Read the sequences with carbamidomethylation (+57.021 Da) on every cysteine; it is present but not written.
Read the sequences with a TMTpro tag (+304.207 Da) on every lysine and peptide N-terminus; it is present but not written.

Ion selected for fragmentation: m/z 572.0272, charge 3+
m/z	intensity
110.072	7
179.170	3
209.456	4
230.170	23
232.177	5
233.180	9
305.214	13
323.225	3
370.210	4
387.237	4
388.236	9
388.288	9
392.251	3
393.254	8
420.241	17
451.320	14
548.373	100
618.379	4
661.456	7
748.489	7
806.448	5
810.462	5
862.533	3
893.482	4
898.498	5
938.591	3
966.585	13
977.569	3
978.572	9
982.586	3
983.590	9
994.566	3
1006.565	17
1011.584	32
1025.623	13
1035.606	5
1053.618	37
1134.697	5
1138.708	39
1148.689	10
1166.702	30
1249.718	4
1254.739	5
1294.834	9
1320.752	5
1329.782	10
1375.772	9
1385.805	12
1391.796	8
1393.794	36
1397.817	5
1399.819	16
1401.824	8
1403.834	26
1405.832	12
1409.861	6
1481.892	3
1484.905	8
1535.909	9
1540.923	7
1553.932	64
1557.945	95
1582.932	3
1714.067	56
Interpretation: DKNSLPK
Confidence: 0.99
Runners-up: nothing close
Precursor error: -0.5 ppm | Explained intensity: 41% | Bonds covered: 6 of 6 | Measured neutral mass: 1713.060 Da | Residues the ladder does not order: none
Assignments:
- y1, 451.320
- y2, 548.373
- y3, 661.456
- y4, 748.489
- y5, 862.533
- y6, 1294.834
- b1, 420.241
- b3, 966.585
- b4, 1053.618
- b5, 1166.702
- b4-H2O, 1035.606
- b5-H2O, 1148.689
- a3, 938.591
- a4, 1025.623
- a5, 1138.708
- precursor, 1714.067
- intact tag, 305.214

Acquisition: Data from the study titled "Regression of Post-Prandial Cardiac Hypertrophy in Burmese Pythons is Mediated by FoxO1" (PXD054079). Sampled organism(s): Python bivittatus. The sample: material: heart ventricle tissue; mixed: pooled feeding timepoints (TMT multiplex). Digestion protease: trypsin. Recorded on Q Exactive HF-X. Processing: isotope clusters collapsed and converted to charge 1; other peaks left as measured.